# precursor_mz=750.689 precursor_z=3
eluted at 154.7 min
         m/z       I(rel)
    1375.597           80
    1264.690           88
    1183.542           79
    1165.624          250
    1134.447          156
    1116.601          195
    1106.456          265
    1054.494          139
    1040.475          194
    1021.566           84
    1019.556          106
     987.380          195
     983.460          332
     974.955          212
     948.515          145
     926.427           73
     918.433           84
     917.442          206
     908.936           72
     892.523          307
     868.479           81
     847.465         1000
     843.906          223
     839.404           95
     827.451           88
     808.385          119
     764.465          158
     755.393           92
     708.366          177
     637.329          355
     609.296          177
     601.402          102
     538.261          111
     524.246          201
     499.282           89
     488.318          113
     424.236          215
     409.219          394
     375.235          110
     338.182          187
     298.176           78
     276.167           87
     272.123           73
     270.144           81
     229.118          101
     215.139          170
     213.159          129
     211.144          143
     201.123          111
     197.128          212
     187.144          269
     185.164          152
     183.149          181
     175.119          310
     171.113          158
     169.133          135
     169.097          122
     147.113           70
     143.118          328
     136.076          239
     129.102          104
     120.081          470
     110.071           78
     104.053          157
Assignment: GLMDFAAENFPSTPLLDYAR and a sodium ion in place of a proton (+21.982 Da), position not fixed by the fragments 90%
Peak labels: imm. M at 104.053, imm. F at 120.081, imm. Y at 136.076, a2 at 143.118, b2 at 171.113, y1 at 175.119, int(PL-CO) at 183.149, int(LD-CO) at 201.123, int(PL) at 211.144, int(LD) at 229.118, y3 at 409.219, y7 2+ at 424.236, y4 at 524.246, y5 at 637.329, y14 2+ at 808.385, y15 2+ at 843.906, y7 at 847.465, y16-NH3 2+ at 908.936, y16 2+ at 917.442, y8 at 948.515, y17 2+ at 974.955, y18 2+ at 1040.475

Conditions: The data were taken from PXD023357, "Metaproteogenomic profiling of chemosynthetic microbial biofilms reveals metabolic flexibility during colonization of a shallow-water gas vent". The sample: organism: microbial mat metagenome (Epsilon- and Gammaproteobacteria); material: filamentous microbial biofilm; setting: shallow-water marine gas vent, about 3 m depth; extract: total protein, Laemmli buffer and urea, in-gel trypsin digest; method: label-free nanoLC-MS/MS, C18, Q Exactive HF, data-dependent acquisition. Proteolytic enzyme: trypsin.